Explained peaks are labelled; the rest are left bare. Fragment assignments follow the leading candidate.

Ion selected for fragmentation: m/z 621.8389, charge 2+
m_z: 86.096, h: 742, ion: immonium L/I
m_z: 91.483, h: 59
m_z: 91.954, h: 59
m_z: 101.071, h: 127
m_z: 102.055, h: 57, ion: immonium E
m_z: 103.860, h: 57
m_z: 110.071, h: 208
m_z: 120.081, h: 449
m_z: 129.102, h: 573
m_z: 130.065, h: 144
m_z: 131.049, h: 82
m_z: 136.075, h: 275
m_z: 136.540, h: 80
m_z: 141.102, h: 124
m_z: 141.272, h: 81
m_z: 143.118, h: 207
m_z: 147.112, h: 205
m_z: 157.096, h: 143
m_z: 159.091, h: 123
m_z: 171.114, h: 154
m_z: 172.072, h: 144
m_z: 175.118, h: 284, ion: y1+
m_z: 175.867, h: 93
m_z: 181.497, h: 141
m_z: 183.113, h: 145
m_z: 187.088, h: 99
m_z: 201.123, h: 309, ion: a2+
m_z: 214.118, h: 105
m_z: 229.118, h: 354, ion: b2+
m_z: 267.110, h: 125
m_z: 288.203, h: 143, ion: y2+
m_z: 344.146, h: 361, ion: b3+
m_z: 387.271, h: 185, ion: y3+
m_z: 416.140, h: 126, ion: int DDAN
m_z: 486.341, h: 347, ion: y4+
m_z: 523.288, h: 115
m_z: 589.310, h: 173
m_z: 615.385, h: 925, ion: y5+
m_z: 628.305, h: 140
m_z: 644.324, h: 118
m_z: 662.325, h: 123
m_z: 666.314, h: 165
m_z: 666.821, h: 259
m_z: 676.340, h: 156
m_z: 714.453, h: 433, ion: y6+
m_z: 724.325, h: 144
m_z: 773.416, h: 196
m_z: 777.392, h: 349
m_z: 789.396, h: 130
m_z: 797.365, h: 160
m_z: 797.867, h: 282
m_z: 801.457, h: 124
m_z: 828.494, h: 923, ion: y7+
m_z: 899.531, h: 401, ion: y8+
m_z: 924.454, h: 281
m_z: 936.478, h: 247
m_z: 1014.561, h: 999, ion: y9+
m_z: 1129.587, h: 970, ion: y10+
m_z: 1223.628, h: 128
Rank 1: IDDANVEVVLR, 99%
PTMs: none; Intensity explained: 51%; Cleavages seen: 10 of 10; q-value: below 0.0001; Protein's organism: Toxoplasma gondii; Observed mass: 1241.663 Da; Order not shown by the fragments: none
Further peaks fit a co-eluting peptide: GVGVLDVSTVYPNSEAKK, charge 3, m/z 621.67; its peaks: y1+ 147.11, b2+ 157.10, b3+ 214.12, y7+ 773.42, y8+ 936.48, y11+ 1223.63

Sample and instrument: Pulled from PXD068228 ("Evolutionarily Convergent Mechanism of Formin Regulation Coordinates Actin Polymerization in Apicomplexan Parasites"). The specimen is from Toxoplasma gondii ME49. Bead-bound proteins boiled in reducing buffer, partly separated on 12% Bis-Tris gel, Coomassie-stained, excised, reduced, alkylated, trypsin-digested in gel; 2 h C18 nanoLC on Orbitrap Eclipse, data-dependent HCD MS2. The sample: strain: ME49; extract: in-gel tryptic digest. Digestion: trypsin. The mass spectrometer was Orbitrap Eclipse.